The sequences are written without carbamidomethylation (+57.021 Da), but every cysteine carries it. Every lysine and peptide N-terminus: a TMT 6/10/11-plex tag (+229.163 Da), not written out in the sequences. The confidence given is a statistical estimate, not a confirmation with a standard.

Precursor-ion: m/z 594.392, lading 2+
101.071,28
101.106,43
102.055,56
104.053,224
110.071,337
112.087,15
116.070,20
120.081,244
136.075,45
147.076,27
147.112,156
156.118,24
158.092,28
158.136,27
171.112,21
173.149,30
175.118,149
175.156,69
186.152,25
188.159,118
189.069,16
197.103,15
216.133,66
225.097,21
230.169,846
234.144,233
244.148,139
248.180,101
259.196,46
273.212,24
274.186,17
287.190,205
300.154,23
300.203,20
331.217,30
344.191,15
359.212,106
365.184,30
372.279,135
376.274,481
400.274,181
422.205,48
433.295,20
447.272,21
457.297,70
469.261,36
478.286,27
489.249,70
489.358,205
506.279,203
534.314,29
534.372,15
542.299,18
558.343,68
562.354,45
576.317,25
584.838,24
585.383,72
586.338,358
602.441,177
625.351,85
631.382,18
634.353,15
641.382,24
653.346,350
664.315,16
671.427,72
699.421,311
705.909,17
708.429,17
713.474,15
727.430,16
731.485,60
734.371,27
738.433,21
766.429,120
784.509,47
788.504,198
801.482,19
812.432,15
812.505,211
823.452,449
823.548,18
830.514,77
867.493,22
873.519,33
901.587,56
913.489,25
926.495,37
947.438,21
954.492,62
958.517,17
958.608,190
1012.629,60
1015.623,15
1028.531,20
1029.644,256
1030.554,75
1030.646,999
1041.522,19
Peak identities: y1 (376.27); y2 (489.36); y3 (602.44); y4 (731.49); y5 (788.50); y6 (901.59); b1 (287.19); b2 (400.27); b3 (457.30); b4 (586.34); b5 (699.42); b6 (812.51); y4-H2O (713.47); a1 (259.20); a2 (372.28); a4 (558.34); a5 (671.43); a6 (784.51); p-H2O^2 (585.38); internal LGE (300.15); imm. E (102.06); cleaved tag (230.17)
Peptide: GLGELLK
Probability correct: 0.99
Mods: only the fixed ones
Monoisotopic mass: 1186.7691 Da
Share of listed intensity explained: 39%
Bond coverage: 6 of 6
Protein: glutamate carboxypeptidase II (NEMVEDRAFT_v1g126198, A7SPP2)
Residues: 341-347
Species: Nematostella vectensis
Neutral mass: 1186.769 Da
Residues whose order the peaks leave open: none

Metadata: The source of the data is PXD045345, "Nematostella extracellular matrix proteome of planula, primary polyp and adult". This sample is of Nematostella vectensis origin. Experimental condition: material: decellularized mesoglea (extracellular matrix). Protease for the digest: trypsin. What were the spectra measured on? Q Exactive.